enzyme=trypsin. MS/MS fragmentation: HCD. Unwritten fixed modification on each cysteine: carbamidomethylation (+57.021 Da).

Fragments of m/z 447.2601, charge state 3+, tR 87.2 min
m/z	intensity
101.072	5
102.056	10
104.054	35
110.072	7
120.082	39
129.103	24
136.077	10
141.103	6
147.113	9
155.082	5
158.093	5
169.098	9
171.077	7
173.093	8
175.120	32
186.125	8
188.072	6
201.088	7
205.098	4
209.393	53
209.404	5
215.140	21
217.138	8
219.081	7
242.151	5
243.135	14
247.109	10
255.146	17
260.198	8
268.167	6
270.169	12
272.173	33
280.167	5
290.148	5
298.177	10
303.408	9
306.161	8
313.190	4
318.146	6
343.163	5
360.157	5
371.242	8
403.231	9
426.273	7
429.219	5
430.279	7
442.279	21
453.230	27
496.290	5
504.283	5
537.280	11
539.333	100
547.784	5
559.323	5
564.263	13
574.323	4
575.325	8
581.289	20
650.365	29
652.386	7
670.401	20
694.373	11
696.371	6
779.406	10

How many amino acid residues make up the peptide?
Number of residues: 12.

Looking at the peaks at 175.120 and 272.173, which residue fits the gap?
The peaks are 97.053 apart, matching proline (P) with residue mass 97.053.

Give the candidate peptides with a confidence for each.
MLKPTVMPAVPR
Posterior probability: 99%

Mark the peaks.
539.33: y5, 104.05: Imm-M, 272.17: y2, 175.12: y1, 442.28: y4, 670.40: b6, 255.15: y2-NH3, 270.17: y5 2+, 298.18: PTV internal, 217.14: a2, 371.24: y3, 186.13: y3 2+, 426.27: KPTV internal, 652.39: b6-H2O, 268.17: PAV internal, 158.09: y1-NH3, 280.17: PTV-H2O internal, 429.22: PTVM internal, 574.32: b11-H2O 2+

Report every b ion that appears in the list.
b6.

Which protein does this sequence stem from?
Long-chain-fatty-acid--CoA ligase (ACSL1, Q9VVT8), residues 363 to 374; the same sequence is also encoded elsewhere (other genes: 2).